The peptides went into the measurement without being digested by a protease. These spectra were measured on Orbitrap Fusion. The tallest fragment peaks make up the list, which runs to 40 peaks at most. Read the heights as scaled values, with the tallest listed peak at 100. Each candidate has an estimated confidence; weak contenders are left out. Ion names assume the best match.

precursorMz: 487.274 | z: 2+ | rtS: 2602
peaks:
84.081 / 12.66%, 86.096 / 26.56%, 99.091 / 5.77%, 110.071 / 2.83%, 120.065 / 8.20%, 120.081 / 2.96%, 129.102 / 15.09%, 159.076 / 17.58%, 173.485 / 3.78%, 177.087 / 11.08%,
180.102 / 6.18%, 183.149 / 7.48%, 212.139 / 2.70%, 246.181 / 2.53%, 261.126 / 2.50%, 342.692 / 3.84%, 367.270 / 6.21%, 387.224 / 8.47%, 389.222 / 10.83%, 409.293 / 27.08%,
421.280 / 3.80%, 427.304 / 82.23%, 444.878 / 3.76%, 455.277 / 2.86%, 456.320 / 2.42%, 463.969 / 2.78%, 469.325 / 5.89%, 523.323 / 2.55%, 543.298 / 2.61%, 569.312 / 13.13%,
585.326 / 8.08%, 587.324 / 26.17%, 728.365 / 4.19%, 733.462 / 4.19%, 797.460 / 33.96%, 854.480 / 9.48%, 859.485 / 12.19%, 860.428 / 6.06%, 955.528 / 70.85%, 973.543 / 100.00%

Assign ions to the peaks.
* 973.543 = parent+
* 797.460 = b7+
* 86.096 = L/I immonium
* 587.324 = b5+
* 159.076 = y2-H2O+
* 569.312 = b5-H2O+
* 84.081 = K-NH3 immonium
* 177.087 = y2+
* 389.222 = b3+
* 854.480 = b8+
* 387.224 = y4+
* 120.065 = y1+
* 585.326 = y6+
* 733.462 = b7-CH4SO+
* 342.692 = b6++
* 455.277 = parent-CH4SO++
* 212.139 = b2-CH4SO+
* 523.323 = b5-CH4SO+

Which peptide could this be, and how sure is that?
KM[Oxidation]LPTPIGT
Conf.: near certain, 99%
Next best: none close

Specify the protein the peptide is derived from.
Protein cramped-like (CRAMP1, Q96RY5), residues 1177 to 1185.

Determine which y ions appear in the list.
y1, y2, y4 and y6.

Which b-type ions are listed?
b3, b5, b6, b7 and b8.